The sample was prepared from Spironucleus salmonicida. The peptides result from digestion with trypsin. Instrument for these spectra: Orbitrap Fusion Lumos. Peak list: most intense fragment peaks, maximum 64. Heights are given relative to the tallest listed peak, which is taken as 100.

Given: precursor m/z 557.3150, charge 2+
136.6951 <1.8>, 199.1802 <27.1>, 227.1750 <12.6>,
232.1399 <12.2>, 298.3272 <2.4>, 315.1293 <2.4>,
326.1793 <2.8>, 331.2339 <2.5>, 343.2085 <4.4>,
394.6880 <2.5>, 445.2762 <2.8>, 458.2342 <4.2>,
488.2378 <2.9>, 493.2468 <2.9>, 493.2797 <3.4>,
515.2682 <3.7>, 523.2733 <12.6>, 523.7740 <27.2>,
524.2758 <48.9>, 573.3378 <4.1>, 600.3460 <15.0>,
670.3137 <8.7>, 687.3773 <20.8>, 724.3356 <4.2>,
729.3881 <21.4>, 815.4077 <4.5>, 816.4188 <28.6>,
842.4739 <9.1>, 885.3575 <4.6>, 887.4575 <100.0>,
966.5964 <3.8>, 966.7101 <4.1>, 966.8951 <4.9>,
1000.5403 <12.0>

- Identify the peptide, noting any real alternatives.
  - LLAENQNLAK 99%

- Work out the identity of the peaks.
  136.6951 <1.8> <unknown>, 199.1802 <27.1> <a(2)>, 227.1750 <12.6> <b(2)>,
232.1399 <12.2> <unknown>, 298.3272 <2.4> <unknown>, 315.1293 <2.4> <internal AEN>,
326.1793 <2.8> <unknown>, 331.2339 <2.5> <y(3)>, 343.2085 <4.4> <unknown>,
394.6880 <2.5> <unknown>, 445.2762 <2.8> <y(4)>, 458.2342 <4.2> <unknown>,
488.2378 <2.9> <unknown>, 493.2468 <2.9> <unknown>, 493.2797 <3.4> <unknown>,
515.2682 <3.7> <unknown>, 523.2733 <12.6> <unknown>, 523.7740 <27.2> <unknown>,
524.2758 <48.9> <b(5)-NH3>, 573.3378 <4.1> <y(5)>, 600.3460 <15.0> <unknown>,
670.3137 <8.7> <unknown>, 687.3773 <20.8> <y(6)>, 724.3356 <4.2> <unknown>,
729.3881 <21.4> <unknown>, 815.4077 <4.5> <unknown>, 816.4188 <28.6> <y(7)>,
842.4739 <9.1> <unknown>, 885.3575 <4.6> <unknown>, 887.4575 <100.0> <y(8)>,
966.5964 <3.8> <unknown>, 966.7101 <4.1> <unknown>, 966.8951 <4.9> <unknown>,
1000.5403 <12.0> <y(9)>

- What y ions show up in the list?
  y3, y4, y5, y6, y7, y8 and y9.

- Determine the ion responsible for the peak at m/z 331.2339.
  The annotation at m/z 331.2339 is y(3), which stands for the last 3 residues (LAK), charge 1+.

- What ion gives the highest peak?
  The peak at m/z 887.4575 belongs to y(8), i.e. the last 8 residues (AENQNLAK), charge 1+.

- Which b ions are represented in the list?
  b2.